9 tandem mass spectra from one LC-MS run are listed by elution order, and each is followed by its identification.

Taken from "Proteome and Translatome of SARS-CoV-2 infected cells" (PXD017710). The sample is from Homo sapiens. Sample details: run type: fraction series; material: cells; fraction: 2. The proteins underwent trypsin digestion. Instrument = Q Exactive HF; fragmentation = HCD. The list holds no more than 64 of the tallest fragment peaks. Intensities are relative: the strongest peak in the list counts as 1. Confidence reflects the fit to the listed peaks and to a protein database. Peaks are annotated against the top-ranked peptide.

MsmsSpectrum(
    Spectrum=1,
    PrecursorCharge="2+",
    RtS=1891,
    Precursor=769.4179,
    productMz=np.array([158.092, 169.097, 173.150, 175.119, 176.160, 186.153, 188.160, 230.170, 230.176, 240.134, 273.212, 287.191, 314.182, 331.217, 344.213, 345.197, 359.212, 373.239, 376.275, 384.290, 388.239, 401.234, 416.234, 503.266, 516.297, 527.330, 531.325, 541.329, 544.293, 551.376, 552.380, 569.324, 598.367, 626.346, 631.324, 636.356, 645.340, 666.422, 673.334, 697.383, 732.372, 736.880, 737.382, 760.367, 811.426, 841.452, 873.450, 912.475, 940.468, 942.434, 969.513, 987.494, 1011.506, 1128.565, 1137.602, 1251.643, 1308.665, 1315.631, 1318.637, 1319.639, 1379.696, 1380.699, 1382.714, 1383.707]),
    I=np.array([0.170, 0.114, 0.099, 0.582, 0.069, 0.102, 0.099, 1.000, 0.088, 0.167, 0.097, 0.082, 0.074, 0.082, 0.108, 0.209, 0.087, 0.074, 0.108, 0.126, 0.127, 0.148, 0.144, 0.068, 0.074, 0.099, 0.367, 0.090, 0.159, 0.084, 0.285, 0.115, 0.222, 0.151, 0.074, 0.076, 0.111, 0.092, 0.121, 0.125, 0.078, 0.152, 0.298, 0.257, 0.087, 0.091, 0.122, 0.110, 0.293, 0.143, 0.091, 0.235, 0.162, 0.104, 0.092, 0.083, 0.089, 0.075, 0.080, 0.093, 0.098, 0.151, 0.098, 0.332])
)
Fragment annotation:
175.119 y1
527.330 y5
598.367 y6
841.452 y9
969.513 y11
1137.602 y13
1251.643 y15
287.191 b1
344.213 b2
401.234 b3
569.324 b5
626.346 b6
697.383 b7
811.426 b9
940.468 b10
1011.506 b11
158.092 y1-NH3
373.239 a3
541.329 a5
912.475 a10
240.134 int(APA)
230.170 tag ion
Proposed peptides:
1. (+229.16)-GGGPAGAGGEAPAALR (secure, 99%)
Cleavages seen: 10 of 15
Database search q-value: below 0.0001
Organism: Homo sapiens

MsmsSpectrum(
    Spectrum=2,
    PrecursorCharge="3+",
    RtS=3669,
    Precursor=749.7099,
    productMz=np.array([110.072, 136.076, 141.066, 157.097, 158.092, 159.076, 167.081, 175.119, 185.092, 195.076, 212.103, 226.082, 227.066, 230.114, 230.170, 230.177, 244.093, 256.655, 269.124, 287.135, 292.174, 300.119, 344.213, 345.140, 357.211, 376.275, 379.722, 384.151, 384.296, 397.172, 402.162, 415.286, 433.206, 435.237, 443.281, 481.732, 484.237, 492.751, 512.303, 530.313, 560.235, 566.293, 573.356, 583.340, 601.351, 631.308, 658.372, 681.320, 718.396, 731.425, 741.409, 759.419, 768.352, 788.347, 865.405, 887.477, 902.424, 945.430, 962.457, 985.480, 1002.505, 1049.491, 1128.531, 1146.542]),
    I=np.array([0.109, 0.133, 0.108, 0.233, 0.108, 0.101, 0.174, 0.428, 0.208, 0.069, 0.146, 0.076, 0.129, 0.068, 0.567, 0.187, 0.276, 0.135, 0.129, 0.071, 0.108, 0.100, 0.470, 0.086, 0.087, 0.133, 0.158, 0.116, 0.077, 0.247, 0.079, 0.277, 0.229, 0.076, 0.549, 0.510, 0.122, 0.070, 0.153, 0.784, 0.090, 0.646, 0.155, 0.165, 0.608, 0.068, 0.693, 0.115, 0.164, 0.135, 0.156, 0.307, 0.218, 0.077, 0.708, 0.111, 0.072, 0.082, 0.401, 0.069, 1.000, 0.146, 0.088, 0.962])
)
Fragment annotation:
175.119 y1
566.293 y4
681.320 y5
768.352 y6
865.405 y7
433.206 y7^2
962.457 y8
481.732 y8^2
1049.491 y9
1146.542 y10
344.213 b1
443.281 b2
530.313 b3
601.351 b4
658.372 b5
759.419 b6
887.477 b7
1002.505 b8
158.092 y1-NH3
287.135 y2-NH3
945.430 y8-NH3
1128.531 y10-H2O
512.303 b3-H2O
583.340 b4-H2O
741.409 b6-H2O
985.480 b8-NH3
415.286 a2
573.356 a4
731.425 a6
141.066 int(SA-H2O)
157.097 int(PS-CO)
159.076 int(SA)
167.081 int(PS-H2O)
185.092 int(PS)
212.103 int(TQ-H2O)
230.114 int(TQ)
244.093 int(QD)
300.119 int(PSD)
345.140 int(TQD)
397.172 int(PPSD)
402.162 int(GTQD)
560.235 int(PPSDY)
136.076 immonium Y
230.170 tag ion
Proposed peptides:
1. (+229.16)-NVSAGTQDVPSPPSDYVER (secure, 99%)
Cleavages seen: 16 of 18
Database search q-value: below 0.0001
Organism: Homo sapiens

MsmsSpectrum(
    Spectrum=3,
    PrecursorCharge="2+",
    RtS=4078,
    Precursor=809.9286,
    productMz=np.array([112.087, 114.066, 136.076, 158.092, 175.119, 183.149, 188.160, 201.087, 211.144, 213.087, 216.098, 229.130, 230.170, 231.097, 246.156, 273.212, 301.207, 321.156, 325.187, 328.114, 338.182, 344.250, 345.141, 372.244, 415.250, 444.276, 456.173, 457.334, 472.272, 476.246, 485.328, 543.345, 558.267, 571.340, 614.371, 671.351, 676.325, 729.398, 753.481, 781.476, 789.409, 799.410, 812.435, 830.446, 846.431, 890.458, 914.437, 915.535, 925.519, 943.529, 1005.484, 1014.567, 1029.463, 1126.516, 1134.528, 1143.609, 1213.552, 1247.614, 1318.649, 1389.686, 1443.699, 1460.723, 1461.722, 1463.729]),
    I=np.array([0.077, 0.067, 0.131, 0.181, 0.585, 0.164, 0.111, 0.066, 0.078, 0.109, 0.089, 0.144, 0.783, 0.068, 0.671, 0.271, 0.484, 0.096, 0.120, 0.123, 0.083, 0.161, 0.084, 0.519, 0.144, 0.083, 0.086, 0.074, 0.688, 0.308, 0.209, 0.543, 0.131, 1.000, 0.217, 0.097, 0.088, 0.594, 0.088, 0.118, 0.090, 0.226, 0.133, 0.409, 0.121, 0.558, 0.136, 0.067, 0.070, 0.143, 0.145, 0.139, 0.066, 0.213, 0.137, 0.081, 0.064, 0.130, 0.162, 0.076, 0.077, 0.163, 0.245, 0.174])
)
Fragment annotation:
175.119 y1
246.156 y2
476.246 y4
676.325 y6
789.409 y7
890.458 y8
1005.484 y9
1134.528 y10
1247.614 y11
1318.649 y12
301.207 b1
372.244 b2
485.328 b3
614.371 b4
729.398 b5
830.446 b6
943.529 b7
1014.567 b8
1143.609 b9
158.092 y1-NH3
229.130 y2-NH3
812.435 b6-H2O
925.519 b7-H2O
273.212 a1
344.250 a2
457.334 a3
915.535 a7
201.087 int(AE)
213.087 int(ET-H2O)
231.097 int(ET)
112.087 immonium R-NH3
230.170 tag ion
Proposed peptides:
1. (+229.16)-AALEDTLAETEAR (secure, 99%)
Cleavages seen: 11 of 12
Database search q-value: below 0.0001
Organism: Homo sapiens

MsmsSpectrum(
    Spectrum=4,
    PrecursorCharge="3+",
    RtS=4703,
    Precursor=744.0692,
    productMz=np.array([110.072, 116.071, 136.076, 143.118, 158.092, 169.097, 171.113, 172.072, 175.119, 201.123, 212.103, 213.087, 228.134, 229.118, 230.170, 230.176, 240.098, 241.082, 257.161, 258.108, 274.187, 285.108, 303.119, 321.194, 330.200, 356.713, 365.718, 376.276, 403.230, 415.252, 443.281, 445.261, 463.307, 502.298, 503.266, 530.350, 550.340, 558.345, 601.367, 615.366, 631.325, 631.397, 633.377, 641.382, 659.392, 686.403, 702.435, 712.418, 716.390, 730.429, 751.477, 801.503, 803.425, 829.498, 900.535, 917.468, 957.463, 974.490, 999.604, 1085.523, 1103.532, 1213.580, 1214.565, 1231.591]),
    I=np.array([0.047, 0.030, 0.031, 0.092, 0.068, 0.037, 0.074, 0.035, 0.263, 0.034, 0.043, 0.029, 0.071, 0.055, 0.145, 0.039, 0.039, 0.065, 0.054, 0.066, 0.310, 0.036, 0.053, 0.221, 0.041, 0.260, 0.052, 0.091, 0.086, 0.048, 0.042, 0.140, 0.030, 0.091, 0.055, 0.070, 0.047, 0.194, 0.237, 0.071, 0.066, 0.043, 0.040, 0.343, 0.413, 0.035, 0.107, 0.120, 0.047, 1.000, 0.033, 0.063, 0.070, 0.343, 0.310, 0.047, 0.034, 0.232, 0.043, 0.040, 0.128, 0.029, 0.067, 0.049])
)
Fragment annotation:
175.119 y1
274.187 y2
403.230 y3
502.298 y4
601.367 y5
716.390 y6
803.425 y7
917.468 y8
974.490 y9
1103.532 y10
1231.591 y11
445.261 b3
558.345 b4
659.392 b5
730.429 b6
829.498 b7
900.535 b8
999.604 b9
158.092 y1-NH3
257.161 y2-NH3
957.463 y9-NH3
1085.523 y10-H2O
1213.580 y11-H2O
1214.565 y11-NH3
641.382 b5-H2O
712.418 b6-H2O
530.350 a4
631.397 a5
702.435 a6
801.503 a7
143.118 int(GL-CO)
171.113 int(GL)
172.072 int(GN)
201.123 int(VE-CO)
228.134 int(VQ)
229.118 int(VE)
240.098 int(QE-H2O)
258.108 int(QE)
230.170 tag ion
Proposed peptides:
1. (+229.16)-GTGLTAVAVQEGNSDVVEVR (secure, 99%)
Cleavages seen: 17 of 19
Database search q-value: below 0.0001
Organism: Homo sapiens

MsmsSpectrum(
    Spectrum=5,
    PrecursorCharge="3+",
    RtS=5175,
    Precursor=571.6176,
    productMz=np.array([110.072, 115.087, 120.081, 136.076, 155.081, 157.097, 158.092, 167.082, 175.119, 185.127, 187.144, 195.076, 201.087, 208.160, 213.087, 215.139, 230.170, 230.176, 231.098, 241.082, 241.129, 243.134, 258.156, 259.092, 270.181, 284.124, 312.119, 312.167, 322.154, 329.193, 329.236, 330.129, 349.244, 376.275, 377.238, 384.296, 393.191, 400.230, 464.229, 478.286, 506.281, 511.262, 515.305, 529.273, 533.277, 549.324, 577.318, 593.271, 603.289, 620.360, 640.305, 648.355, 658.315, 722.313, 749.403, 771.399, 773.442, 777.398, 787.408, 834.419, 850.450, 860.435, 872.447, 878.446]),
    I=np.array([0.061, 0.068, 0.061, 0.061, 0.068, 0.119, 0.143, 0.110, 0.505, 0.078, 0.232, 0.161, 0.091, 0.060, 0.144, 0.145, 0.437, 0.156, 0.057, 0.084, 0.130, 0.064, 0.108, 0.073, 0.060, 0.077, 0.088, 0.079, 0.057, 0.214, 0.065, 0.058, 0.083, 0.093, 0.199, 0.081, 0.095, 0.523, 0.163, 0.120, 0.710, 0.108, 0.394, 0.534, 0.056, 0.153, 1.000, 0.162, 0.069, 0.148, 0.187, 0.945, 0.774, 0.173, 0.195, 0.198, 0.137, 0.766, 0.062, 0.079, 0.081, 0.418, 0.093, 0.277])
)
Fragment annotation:
175.119 y1
322.154 y2
393.191 y3
464.229 y4
593.271 y5
722.313 y6
377.238 b1
506.281 b2
577.318 b3
648.355 b4
777.398 b5
878.446 b6
158.092 y1-NH3
258.156 y2-CH4SO
329.193 y3-CH4SO
400.230 y4-CH4SO
529.273 y5-CH4SO
658.315 y6-CH4SO
771.399 y7-CH4SO
872.447 y8-CH4SO
860.435 b6-H2O
349.244 a1
478.286 a2
549.324 a3
620.360 a4
749.403 a5
850.450 a6
187.144 int(TL-CO)
201.087 int(EA)
213.087 int(ET-H2O)
215.139 int(TL)
231.098 int(ET)
241.082 int(EE-H2O)
243.134 int(LE)
259.092 int(EE)
312.119 int(EEA-H2O)
330.129 int(EEA)
120.081 immonium F
230.170 tag ion
Proposed peptides:
1. (+229.16)-FEAAETLEEAAM(+15.99)R (secure, 99%)
Cleavages seen: 12 of 12
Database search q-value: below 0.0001
Organism: Homo sapiens

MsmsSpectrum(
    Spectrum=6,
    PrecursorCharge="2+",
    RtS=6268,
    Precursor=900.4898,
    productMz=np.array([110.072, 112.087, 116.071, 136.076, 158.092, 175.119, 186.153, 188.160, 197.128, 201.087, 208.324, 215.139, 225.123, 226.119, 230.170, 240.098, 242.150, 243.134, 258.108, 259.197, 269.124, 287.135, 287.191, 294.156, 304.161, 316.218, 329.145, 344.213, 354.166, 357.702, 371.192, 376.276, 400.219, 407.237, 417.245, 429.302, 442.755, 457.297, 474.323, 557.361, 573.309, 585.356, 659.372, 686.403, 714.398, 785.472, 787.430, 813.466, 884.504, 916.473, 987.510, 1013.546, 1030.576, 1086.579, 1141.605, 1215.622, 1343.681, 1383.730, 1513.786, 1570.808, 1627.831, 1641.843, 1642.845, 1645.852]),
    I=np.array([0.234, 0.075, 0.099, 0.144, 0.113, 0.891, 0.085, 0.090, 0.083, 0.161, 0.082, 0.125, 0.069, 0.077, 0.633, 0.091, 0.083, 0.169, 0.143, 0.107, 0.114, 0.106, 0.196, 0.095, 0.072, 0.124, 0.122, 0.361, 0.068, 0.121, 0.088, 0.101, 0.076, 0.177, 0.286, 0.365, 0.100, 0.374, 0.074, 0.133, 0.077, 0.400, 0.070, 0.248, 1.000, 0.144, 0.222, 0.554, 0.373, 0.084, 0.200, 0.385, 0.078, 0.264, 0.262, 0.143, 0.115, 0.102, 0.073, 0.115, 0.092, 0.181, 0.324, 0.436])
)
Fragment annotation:
175.119 y1
304.161 y2
417.245 y3
659.372 y5
787.430 y6
916.473 y7
987.510 y8
1086.579 y9
1215.622 y10
1343.681 y11
1513.786 y13
287.191 b1
344.213 b2
457.297 b3
585.356 b4
714.398 b5
813.466 b6
884.504 b7
1013.546 b8
1141.605 b9
1383.730 b11
158.092 y1-NH3
287.135 y2-NH3
400.219 y3-NH3
259.197 a1
316.218 a2
429.302 a3
557.361 a4
686.403 a5
785.472 a6
201.087 int(AE)
215.139 int(LE-CO)
225.123 int(LE-H2O)
240.098 int(QE-H2O)
242.150 int(LQ)
243.134 int(LE)
258.108 int(QE)
329.145 int(AEQ)
371.192 int(LQE)
112.087 immonium R-NH3
230.170 tag ion
Proposed peptides:
1. (+229.16)-GGLQEVAEQLELER (secure, 99%)
Cleavages seen: 12 of 13
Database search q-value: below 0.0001
Organism: Homo sapiens

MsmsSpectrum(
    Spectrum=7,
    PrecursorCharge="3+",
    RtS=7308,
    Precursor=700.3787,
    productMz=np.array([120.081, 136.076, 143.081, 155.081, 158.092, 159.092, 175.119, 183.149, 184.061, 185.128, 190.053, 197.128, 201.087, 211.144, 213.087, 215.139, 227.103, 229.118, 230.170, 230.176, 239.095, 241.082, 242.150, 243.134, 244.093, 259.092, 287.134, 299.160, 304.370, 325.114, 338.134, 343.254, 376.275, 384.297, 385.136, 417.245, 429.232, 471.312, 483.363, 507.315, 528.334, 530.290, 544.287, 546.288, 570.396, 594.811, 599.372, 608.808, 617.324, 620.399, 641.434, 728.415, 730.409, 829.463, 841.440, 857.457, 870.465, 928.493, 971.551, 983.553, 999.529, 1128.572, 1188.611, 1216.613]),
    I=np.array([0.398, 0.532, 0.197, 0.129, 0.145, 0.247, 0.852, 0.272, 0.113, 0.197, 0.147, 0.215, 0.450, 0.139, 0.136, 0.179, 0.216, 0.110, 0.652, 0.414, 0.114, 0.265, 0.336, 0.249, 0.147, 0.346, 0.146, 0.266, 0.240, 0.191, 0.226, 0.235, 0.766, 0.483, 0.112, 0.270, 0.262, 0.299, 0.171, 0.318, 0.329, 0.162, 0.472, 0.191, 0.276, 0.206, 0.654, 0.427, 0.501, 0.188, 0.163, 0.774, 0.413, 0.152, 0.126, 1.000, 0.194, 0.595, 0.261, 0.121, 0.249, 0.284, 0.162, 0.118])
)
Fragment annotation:
175.119 y1
417.245 y3
546.288 y4
617.324 y5
730.409 y6
971.551 y8
343.254 b1
471.312 b2
528.334 b3
599.372 b4
728.415 b5
857.457 b6
928.493 b7
999.529 b8
1128.572 b9
158.092 y1-NH3
287.134 y2-NH3
841.440 y7-NH3
829.463 a6
230.170 tag ion
Proposed peptides:
1. (+229.16)-LQGAEEAAELQLAELER (secure, 99%)
Cleavages seen: 14 of 16
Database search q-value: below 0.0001
Organism: Homo sapiens

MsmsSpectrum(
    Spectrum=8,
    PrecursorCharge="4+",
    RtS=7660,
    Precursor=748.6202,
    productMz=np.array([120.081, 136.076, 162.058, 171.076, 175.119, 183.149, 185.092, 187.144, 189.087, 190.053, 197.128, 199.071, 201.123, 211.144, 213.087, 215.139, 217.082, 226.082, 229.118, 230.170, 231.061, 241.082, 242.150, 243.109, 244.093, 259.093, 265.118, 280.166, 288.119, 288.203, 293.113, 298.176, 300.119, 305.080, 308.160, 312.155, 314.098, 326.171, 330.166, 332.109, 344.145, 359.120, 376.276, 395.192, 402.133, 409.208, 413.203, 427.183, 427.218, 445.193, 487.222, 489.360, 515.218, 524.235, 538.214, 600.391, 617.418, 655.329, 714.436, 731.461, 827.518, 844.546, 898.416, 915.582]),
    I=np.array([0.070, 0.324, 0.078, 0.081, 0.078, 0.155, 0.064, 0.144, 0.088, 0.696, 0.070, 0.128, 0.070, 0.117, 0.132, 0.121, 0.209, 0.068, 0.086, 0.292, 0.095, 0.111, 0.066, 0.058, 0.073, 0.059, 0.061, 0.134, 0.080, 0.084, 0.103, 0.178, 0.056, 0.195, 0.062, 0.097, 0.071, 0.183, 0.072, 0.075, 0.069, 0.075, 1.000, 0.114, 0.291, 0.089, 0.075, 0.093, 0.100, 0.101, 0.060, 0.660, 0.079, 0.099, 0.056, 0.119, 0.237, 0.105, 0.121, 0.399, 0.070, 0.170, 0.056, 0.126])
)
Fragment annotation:
376.276 y1
489.360 y2
617.418 y3
731.461 y4
844.546 y5
915.582 y6
190.053 b1
305.080 b2
402.133 b3
515.218 b4
600.391 y3-NH3
714.436 y4-NH3
827.518 y5-NH3
241.082 b2-CH4SO
162.058 a1
487.222 a4
171.076 int(TS-H2O)
183.149 int(PL-CO)
185.092 int(DP-CO)
187.144 int(LT-CO)
189.087 int(TS)
197.128 int(LT-H2O)
199.071 int(SE-H2O)
201.123 int(LS)
211.144 int(PL)
213.087 int(DP)
215.139 int(LT)
217.082 int(SE)
229.118 int(DL)
231.061 int(DD)
242.150 int(LQ)
243.109 int(NQ)
244.093 int(QD)
280.166 int(PLS-H2O)
288.119 int(SEA)
298.176 int(PLS)
312.155 int(LSE-H2O)
314.098 int(DDT-H2O)
326.171 int(DPL)
330.166 int(LSE)
332.109 int(DDT)
344.145 int(DDL)
359.120 int(QDD)
413.203 int(DPLS)
427.218 int(PLSE)
445.193 int(DDLT)
230.170 tag ion
Proposed peptides:
1. (+42.01)-M(+15.99)DPLSELQDDLTLDDTSEALNQLK(+229.16) (probable, 90%)
Cleavages seen: 10 of 23
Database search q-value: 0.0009
Organism: Homo sapiens

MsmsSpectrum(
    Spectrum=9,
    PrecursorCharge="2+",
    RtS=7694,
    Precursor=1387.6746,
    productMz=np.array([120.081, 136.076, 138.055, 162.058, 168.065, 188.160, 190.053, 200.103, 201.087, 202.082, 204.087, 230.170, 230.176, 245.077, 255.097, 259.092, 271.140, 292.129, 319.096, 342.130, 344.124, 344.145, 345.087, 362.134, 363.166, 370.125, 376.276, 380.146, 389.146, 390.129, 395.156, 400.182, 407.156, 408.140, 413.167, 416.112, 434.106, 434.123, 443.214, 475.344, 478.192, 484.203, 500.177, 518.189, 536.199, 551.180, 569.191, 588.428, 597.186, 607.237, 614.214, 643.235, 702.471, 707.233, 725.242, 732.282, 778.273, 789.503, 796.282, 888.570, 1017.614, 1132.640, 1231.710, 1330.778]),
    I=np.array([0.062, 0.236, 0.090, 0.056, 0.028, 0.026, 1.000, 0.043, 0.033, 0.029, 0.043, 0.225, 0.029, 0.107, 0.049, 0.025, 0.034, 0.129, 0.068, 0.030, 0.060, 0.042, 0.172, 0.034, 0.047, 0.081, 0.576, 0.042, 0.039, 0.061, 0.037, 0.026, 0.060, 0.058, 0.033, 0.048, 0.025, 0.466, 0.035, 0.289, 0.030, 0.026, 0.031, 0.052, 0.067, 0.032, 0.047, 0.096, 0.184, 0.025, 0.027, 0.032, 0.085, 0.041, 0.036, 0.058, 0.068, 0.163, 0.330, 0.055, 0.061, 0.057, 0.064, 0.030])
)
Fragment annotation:
376.276 y1
475.344 y2
588.428 y3
702.471 y4
789.503 y5
888.570 y6
1017.614 y7
1132.640 y8
1231.710 y9
1330.778 y10
190.053 b1
319.096 b2
434.123 b3
597.186 b4
725.242 b5
796.282 b6
255.097 b2-CH4SO
370.125 b3-CH4SO
416.112 b3-H2O
707.233 b5-H2O
732.282 b6-CH4SO
778.273 b6-H2O
162.058 a1
569.191 a4
200.103 int(QA)
201.087 int(AE)
202.082 int(SN)
245.077 int(ED)
259.092 int(EE)
271.140 int(QAA)
292.129 int(YQ)
344.145 int(VDE)
363.166 int(YQA)
390.129 int(EDY-H2O)
400.182 int(QAAE)
407.156 int(DYQ)
408.140 int(EDY)
443.214 int(VVDE)
478.192 int(DYQA)
536.199 int(EDYQ)
120.081 immonium F
136.076 immonium Y
230.170 tag ion
Proposed peptides:
1. (+42.01)-M(+15.99)EDYQAAEETAFVVDEVSNIVK(+229.16) (secure, 99%)
Cleavages seen: 16 of 21
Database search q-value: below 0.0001
Organism: Homo sapiens